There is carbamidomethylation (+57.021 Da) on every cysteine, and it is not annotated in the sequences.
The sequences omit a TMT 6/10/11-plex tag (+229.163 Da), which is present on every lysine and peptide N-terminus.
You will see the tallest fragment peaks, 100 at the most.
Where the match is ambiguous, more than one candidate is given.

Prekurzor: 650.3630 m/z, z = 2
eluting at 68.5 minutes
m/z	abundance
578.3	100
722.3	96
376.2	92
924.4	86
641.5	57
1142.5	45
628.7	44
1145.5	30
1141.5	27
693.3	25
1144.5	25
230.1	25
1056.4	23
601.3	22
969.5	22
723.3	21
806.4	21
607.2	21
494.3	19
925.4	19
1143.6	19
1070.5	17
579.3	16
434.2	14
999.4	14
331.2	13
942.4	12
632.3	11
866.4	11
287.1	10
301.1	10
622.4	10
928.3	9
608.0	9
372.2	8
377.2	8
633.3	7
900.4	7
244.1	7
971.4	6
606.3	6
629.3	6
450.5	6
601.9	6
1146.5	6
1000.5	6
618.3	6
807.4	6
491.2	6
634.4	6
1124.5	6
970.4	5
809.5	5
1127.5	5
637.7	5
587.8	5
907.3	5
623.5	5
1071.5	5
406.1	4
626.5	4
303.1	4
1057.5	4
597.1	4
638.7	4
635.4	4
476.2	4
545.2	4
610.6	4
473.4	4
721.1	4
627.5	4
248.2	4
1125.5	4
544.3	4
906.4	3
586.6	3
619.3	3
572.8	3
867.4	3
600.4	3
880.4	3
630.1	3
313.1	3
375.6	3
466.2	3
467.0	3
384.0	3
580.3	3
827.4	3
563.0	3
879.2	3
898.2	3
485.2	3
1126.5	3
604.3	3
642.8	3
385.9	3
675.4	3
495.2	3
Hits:
  TYLDSDK (prob. 0.99)
Modifications: only the fixed ones; Formula: C52[13C]8H96N10[15N]2O19; Share of listed intensity explained: 50%; Bond coverage: 6 of 6; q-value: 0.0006; Protein: Oxygen-regulated protein 1 (Rp1, P56716); Protein positions: 1376-1382; Protein's organism: Mus musculus; Observed mass: 1298.711 Da
Peak identities: {"a1+": 303.1, "b1+": 331.2, "y1+": 376.2, "y1+ iso1": 377.2, "a2+": 466.2, "b2-H2O+": 476.2, "y2+": 491.2, "b2+": 494.3, "b2+ iso1": 495.2, "y3+": 578.3, "b3+": 607.2, "parent-H2O++": 641.5, "y4-H2O+": 675.4, "y4+": 693.3, "b4+": 722.3, "b4+ iso1": 723.3, "y5+": 806.4, "y5+ iso1": 807.4, "b5+": 809.5, "b6-H2O+": 906.4, "b6+": 924.4, "b6+ iso1": 925.4, "y6+": 969.5, "y6+ iso1": 970.4}

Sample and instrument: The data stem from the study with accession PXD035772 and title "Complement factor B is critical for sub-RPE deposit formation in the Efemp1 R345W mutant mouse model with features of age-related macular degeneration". Source organism: Mus musculus. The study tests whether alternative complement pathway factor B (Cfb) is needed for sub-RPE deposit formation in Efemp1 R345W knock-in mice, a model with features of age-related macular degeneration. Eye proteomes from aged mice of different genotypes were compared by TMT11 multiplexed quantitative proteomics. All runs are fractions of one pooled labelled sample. The digesting enzyme was trypsin. Fragment spectra were generated by CID and measured on Orbitrap Fusion Lumos. MS2 resolution: low (0.5 m/z tolerance).